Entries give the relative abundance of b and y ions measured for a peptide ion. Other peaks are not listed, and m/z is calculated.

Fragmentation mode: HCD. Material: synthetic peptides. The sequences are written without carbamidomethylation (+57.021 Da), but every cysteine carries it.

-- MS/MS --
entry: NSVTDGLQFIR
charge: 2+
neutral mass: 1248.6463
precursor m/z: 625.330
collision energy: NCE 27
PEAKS
[175.119, 12] = y1
[202.082, 21] = b2
[288.203, 4] = y2
[301.151, 33] = b3
[402.198, 5] = b4
[435.271, 10] = y3
[475.259, 3] = y8 2+
[524.793, 3] = y9 2+
[563.330, 16] = y4
[676.414, 4] = y5
[733.436, 29] = y6
[848.462, 33] = y7
[949.510, 100] = y8
[1048.579, 25] = y9

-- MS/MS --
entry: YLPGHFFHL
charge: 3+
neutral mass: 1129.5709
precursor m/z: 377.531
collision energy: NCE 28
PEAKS
[132.102, 9] = y1
[269.161, 39] = y2
[277.155, 11] = b2
[350.682, 44] = y5 2+
[379.193, 28] = y6 2+
[416.229, 16] = y3
[427.719, 100] = y7 2+
[484.261, 5] = y8 2+
[563.298, 25] = y4
[700.357, 14] = y5
[757.378, 32] = y6
[854.431, 7] = y7

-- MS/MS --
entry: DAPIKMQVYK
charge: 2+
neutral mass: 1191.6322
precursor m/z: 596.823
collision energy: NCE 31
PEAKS
[147.113, 16] = y1
[187.071, 6] = b2
[284.124, 9] = b3
[310.176, 13] = y2
[398.723, 3] = y6 2+
[409.245, 1] = y3
[455.265, 2] = y7 2+
[503.791, 100] = y8 2+
[537.303, 4] = y4
[539.310, 19] = y9 2+
[656.344, 1] = b6
[668.344, 15] = y5
[784.402, 5] = b7
[796.439, 37] = y6
[883.471, 7] = b8
[909.523, 12] = y7
[1006.575, 15] = y8

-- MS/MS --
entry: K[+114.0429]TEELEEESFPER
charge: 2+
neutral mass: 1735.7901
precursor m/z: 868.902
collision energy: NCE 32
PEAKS
[175.119, 23] = y1
[401.214, 77] = y3
[473.235, 18] = b3
[548.283, 17] = y4
[602.278, 9] = b4
[635.315, 41] = y5
[764.357, 31] = y6
[893.400, 60] = y7
[1022.443, 87] = y8
[1135.527, 82] = y9
[1264.569, 66] = y10
[1393.612, 100] = y11
[1494.659, 54] = y12